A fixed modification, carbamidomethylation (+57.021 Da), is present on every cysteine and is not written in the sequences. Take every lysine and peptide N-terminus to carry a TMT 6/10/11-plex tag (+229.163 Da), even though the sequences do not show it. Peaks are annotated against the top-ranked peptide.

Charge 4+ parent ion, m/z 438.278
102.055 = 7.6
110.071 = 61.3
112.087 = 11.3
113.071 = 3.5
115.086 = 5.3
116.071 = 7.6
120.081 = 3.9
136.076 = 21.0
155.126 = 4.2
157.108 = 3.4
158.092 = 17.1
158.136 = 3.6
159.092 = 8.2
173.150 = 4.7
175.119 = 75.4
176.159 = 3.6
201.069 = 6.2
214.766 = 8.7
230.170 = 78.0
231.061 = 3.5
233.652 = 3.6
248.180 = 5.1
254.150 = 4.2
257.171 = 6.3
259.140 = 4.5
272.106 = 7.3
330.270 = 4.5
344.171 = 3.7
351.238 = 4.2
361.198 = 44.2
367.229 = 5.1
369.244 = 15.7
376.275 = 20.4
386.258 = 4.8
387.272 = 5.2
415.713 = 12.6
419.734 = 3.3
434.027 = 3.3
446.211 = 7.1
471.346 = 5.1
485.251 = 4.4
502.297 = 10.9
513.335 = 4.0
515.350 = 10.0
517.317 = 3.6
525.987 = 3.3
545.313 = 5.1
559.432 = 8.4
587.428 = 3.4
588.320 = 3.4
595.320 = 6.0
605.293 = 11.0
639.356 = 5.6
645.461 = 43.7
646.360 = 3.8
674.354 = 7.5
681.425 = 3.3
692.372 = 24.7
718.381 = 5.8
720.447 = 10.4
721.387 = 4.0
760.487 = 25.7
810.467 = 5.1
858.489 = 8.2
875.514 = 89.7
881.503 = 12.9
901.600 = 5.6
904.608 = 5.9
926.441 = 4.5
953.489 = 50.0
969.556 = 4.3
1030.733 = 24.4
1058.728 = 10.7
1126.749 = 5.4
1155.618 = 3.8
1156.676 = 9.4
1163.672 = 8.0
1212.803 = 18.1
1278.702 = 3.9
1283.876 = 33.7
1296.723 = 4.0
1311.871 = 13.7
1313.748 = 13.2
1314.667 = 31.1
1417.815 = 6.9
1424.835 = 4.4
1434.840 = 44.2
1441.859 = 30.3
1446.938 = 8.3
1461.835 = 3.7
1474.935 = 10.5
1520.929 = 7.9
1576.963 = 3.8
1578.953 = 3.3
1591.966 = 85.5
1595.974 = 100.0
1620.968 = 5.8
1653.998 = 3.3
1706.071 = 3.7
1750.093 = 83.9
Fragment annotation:
immonium R-NH3 112.087
immonium Y 136.076
y1-H2O 157.108
y1-NH3 158.092
y1 175.119
intact tag 230.170
y2-NH3 259.140
b2²⁺ 351.238
precursor-NH3⁴⁺ 434.027
a1 559.432
b1 587.428
y5 595.320
y6 692.372
a3 1030.733
b3 1058.728
y8 1163.672
b5 1212.803
a6 1283.876
b6 1311.871
a7 1446.938
b7 1474.935
precursor 1750.093
Potential peptides:
  KNKPGVYTR, 99%
Molecular formula: C71[13C]12H139N18[15N]3O19
Cleavages seen: 8 of 8
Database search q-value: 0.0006
Organism: Homo sapiens
Observed mass: 1749.083 Da
Order taken from the database: none

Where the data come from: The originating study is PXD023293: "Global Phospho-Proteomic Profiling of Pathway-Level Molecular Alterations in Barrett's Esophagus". Organism of origin: Homo sapiens. Sample details: material: esophageal biopsy; multiplexed: Barrett's esophagus, paired adjacent normal and non-Barrett's control biopsies. Proteins were subjected to digestion with trypsin. Acquisition instrument: Q Exactive HF-X. Fragments with a clear isotope pattern were recalculated as singly charged ions.